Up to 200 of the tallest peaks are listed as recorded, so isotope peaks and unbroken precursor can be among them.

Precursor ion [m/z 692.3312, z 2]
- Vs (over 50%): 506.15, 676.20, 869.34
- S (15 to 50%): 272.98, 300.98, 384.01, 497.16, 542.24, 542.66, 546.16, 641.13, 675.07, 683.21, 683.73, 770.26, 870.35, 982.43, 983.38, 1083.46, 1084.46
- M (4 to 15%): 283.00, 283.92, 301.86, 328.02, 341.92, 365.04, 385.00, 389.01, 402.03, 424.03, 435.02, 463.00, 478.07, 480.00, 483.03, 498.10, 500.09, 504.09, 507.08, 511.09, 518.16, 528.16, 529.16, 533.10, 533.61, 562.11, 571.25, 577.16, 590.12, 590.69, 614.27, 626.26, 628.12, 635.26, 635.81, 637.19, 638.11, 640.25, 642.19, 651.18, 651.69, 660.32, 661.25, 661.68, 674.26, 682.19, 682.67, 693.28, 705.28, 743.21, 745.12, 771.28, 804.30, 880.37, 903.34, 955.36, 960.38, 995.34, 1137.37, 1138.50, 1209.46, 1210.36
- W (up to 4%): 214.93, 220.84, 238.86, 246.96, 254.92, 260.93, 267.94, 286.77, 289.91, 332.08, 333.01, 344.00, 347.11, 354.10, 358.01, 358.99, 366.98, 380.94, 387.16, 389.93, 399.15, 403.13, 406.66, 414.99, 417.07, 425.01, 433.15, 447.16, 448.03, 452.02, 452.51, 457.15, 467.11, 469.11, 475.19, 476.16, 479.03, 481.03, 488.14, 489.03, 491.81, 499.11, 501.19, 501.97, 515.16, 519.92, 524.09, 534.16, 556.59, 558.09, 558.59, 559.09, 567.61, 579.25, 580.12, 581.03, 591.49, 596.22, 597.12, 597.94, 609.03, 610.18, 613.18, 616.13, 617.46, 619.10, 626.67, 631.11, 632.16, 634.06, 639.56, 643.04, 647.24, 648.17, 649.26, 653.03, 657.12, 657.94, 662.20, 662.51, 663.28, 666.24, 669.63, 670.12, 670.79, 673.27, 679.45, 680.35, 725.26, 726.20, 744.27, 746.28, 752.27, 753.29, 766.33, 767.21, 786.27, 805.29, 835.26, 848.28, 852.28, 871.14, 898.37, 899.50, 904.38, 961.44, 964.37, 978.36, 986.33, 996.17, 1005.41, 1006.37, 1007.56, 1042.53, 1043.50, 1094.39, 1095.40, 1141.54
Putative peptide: NWTIVEHDVDR
Confidence: 90%
Error: -7.2 ppm
Backbone bonds with an ion: 10 of 10
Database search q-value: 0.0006
Precursor neutral mass: 1382.648 Da
Order taken from the database: none
Peak annotations: 272.98 is a2 or y2-NH3; 283.00 is b2-H2O; 300.98 is b2; 384.01 is b3-H2O; 389.01 is y3; 389.93 is y3 isotope; 402.03 is b3; 403.13 is b3 isotope; 497.16 is b4-H2O; 504.09 is y4; 515.16 is b4; 542.24 is y9++; 596.22 is b5-H2O; 614.27 is b5; 635.26 is y10++; 641.13 is y5; 642.19 is y5 isotope; 683.73 is p-H2O++; 725.26 is b6-H2O; 743.21 is b6; 744.27 is b6 isotope; 752.27 is y6-H2O; 770.26 is y6; 771.28 is y6 isotope; 869.34 is y7; 870.35 is y7 isotope; 880.37 is b7; 964.37 is y8-H2O; 982.43 is y8; 983.38 is y8 isotope; 995.34 is b8; 996.17 is b8 isotope; 1083.46 is y9; 1084.46 is y9 isotope; 1094.39 is b9; 1095.40 is b9 isotope; 1209.46 is b10; 1210.36 is b10 isotope

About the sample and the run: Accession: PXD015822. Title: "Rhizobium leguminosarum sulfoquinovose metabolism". This sample is of Rhizobium cf. leguminosarum origin. Experimental condition: material: whole cell lysate; treatment: sulfoquinovose. The protease used was trypsin. How were the spectra acquired? On LTQ Orbitrap Elite, using CID. Fragments were measured at unit resolution, so match them within 0.5 m/z.